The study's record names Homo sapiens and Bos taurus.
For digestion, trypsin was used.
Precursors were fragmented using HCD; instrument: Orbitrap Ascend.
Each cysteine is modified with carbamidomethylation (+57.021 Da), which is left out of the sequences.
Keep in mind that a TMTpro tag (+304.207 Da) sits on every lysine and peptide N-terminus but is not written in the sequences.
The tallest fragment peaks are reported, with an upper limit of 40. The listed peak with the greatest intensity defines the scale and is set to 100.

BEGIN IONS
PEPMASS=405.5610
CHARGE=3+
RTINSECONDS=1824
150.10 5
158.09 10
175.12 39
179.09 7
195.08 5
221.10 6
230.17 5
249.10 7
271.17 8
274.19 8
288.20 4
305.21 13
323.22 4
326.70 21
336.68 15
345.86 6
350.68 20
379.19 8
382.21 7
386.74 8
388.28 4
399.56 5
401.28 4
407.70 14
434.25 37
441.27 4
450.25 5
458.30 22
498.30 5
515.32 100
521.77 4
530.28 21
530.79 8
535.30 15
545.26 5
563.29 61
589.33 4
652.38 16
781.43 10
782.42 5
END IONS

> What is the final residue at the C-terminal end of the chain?
Arginine, symbol R.

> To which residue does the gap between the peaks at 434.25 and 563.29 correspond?
The spacing comes out at 129.04. That corresponds to glutamate (E), residue mass 129.04.

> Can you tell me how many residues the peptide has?
The peptide is 8 residues long.

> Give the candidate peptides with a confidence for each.
EEHGGLIR, 0.99

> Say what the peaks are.
175.12 y1
288.20 y2
458.30 y4
515.32 y5
652.38 y6
326.70 y6^2
781.43 y7
434.25 b1
563.29 b2
350.68 b3^2
379.19 b4^2
407.70 b5^2
158.09 y1-NH3
271.17 y2-NH3
441.27 y4-NH3
498.30 y5-NH3
382.21 y7-H2O^2
535.30 a2
399.56 precursor-H2O^3
195.08 HG internal
305.21 intact tag

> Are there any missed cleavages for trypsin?
None.

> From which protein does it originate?
Splicing factor U2AF 65 kDa subunit (U2AF2, P26368, Homo sapiens), residues 71 to 78; number of other genes with the same peptide: 1.

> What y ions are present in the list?
y1, y2, y4, y5, y6 and y7.

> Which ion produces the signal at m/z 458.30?
The annotation at m/z 458.30 is y4, which stands for the last 4 residues (GLIR), charge 1+.